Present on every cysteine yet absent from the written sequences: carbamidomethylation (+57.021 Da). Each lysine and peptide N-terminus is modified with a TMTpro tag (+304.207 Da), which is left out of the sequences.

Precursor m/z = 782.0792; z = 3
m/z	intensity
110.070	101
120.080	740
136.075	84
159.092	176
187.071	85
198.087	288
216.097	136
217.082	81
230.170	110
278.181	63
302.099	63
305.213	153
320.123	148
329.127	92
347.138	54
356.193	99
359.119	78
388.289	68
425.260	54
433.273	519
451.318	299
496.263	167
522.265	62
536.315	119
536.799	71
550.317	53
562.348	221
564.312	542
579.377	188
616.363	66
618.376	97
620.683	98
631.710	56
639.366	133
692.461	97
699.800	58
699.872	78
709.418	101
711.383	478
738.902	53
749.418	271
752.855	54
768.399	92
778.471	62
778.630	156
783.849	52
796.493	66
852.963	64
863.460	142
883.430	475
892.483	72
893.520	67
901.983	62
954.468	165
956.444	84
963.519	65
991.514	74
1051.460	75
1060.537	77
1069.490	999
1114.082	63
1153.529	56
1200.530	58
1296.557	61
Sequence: LEAMNQCWESVLQK - secure
Chemical formula: C90[13C]14H168N22[15N]4O30S2
Theoretical neutral mass: 2343.2212 Da
Error: -2.3 ppm
Intensity explained: 18%
Bonds covered: 7 of 13
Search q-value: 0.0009
Source protein: Microtubule-actin cross-linking factor 1, isoforms 6/7 (MACF1, O94854)
Observed mass: 2343.216 Da
Residues the ladder does not order: L1-A3, C7-V11
Interpreted peaks: 451.318 y1, 579.377 y2, 692.461 y3, 618.376 b3, 749.418 b4, 863.460 b5, 991.514 b6, 562.348 y2-NH3, 963.519 a6, 159.092 W immonium, 305.213 tag ion

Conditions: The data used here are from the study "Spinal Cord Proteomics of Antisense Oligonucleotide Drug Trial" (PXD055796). The sample is from Homo sapiens. Conditions of this sample: run type: fraction series; material: spinal cord tissue; extract: high-pH reversed-phase peptide fraction; fraction: 06. The protease used was trypsin. MS2 spectra: HCD, acquired on Orbitrap Astral.